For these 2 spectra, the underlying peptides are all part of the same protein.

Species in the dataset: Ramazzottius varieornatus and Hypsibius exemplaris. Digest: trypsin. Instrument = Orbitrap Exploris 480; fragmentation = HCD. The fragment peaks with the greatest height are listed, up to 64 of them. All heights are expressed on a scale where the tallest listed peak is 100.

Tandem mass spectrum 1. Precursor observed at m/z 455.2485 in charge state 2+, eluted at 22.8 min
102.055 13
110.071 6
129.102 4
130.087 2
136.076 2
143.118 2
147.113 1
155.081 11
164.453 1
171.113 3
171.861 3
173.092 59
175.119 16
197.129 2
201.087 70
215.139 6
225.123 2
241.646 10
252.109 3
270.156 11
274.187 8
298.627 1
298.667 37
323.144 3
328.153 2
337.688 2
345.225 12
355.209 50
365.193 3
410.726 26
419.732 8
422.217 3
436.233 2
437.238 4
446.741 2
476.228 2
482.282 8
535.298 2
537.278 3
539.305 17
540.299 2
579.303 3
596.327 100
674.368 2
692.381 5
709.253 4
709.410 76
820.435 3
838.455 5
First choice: AELGGHAVR, almost certain, 99%
Peak annotations:
102.055 13 Imm-E
110.071 6 Imm-H
129.102 4 unknown
130.087 2 unknown
136.076 2 unknown
143.118 2 internal LG-CO
147.113 1 unknown
155.081 11 unknown
164.453 1 unknown
171.113 3 internal LG
171.861 3 unknown
173.092 59 a2
175.119 16 y1
197.129 2 unknown
201.087 70 b2
215.139 6 unknown
225.123 2 unknown
241.646 10 y4^2
252.109 3 internal GGH
270.156 11 y5^2
274.187 8 y2
298.627 1 unknown
298.667 37 y6^2
323.144 3 internal GGHA
328.153 2 unknown
337.688 2 unknown
345.225 12 y3
355.209 50 y7^2
365.193 3 internal LGGH
410.726 26 y8-H2O^2
419.732 8 y8^2
422.217 3 unknown
436.233 2 unknown
437.238 4 unknown
446.741 2 unknown
476.228 2 unknown
482.282 8 y4
535.298 2 unknown
537.278 3 unknown
539.305 17 y5
540.299 2 unknown
579.303 3 y6-NH3
596.327 100 y6
674.368 2 unknown
692.381 5 y7-NH3
709.253 4 unknown
709.410 76 y7
820.435 3 y8-H2O
838.455 5 y8

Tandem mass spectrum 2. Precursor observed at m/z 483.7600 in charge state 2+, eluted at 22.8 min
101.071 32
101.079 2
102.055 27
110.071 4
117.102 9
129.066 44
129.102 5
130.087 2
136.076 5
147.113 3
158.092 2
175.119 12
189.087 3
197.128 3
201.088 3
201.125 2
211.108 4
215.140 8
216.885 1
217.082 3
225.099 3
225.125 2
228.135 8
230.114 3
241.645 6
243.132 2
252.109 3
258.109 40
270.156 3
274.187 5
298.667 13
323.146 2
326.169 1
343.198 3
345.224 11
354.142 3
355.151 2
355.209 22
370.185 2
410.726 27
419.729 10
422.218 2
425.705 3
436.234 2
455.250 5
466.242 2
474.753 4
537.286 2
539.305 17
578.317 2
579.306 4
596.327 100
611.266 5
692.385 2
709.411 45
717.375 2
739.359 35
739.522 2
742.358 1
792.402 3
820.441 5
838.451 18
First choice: GAELGGHAVR, almost certain, 99%
Peak annotations:
101.071 32 a2
101.079 2 unknown
102.055 27 Imm-E
110.071 4 Imm-H
117.102 9 unknown
129.066 44 b2
129.102 5 unknown
130.087 2 unknown
136.076 5 unknown
147.113 3 unknown
158.092 2 y1-NH3
175.119 12 y1
189.087 3 unknown
197.128 3 unknown
201.088 3 internal AE
201.125 2 unknown
211.108 4 unknown
215.140 8 internal EL-CO
216.885 1 unknown
217.082 3 unknown
225.099 3 unknown
225.125 2 internal EL-H2O
228.135 8 internal LGG
230.114 3 a3
241.645 6 unknown
243.132 2 internal EL
252.109 3 internal GGH
258.109 40 b3
270.156 3 y5^2
274.187 5 y2
298.667 13 y6^2
323.146 2 internal GGHA
326.169 1 unknown
343.198 3 unknown
345.224 11 y3
354.142 3 unknown
355.151 2 unknown
355.209 22 y7^2
370.185 2 unknown
410.726 27 y8-H2O^2
419.729 10 y8^2
422.218 2 unknown
425.705 3 unknown
436.234 2 unknown
455.250 5 y9^2
466.242 2 unknown
474.753 4 precursor-H2O^2
537.286 2 unknown
539.305 17 y5
578.317 2 unknown
579.306 4 y6-NH3
596.327 100 y6
611.266 5 unknown
692.385 2 y7-NH3
709.411 45 y7
717.375 2 unknown
739.359 35 unknown
739.522 2 unknown
742.358 1 unknown
792.402 3 b9
820.441 5 y8-H2O
838.451 18 y8

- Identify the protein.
  Peptidase C1A papain C-terminal domain-containing protein (RvY_18533-1, A0A1D1W644, Ramazzottius varieornatus).

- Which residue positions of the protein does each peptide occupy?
  GAELGGHAVR (283-292), AELGGHAVR (284-292).

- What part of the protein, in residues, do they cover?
  Sequence coverage: 10/344 residues, 3%.